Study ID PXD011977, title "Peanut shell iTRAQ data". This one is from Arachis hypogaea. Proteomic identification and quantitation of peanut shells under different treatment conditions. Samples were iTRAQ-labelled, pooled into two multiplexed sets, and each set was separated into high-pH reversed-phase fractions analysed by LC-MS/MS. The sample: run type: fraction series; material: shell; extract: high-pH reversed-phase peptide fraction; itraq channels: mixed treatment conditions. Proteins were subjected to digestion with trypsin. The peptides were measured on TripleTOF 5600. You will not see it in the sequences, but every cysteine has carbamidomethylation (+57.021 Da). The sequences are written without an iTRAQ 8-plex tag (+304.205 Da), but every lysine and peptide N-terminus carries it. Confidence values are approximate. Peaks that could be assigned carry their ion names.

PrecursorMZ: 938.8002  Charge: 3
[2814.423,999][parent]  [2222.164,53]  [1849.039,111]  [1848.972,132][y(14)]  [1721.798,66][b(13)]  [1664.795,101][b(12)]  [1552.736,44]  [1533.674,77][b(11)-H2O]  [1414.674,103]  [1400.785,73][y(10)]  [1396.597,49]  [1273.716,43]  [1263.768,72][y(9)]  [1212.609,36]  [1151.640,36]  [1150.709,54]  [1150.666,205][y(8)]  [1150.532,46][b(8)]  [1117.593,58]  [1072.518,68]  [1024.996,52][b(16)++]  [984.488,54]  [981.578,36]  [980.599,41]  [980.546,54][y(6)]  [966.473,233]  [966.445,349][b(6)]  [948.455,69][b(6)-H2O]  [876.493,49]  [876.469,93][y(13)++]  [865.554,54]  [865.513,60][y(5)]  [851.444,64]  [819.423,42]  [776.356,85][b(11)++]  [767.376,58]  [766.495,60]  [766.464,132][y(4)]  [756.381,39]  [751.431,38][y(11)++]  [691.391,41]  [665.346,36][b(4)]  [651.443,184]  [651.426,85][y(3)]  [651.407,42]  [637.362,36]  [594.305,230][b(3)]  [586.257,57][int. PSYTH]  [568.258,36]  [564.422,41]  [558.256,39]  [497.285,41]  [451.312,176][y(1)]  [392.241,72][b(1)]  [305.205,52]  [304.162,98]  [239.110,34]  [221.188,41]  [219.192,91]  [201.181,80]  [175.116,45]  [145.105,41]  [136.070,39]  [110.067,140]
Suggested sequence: SSN(deam)AWDPSYTHIGIDVN(deam)SIK
Match probability: 98%
Modified residues: deamidation on N3 and deamidation on N17
Theoretical neutral mass: 2813.4333 Da
Cleavages seen: 16 of 19
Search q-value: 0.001
Organism: Arachis hypogaea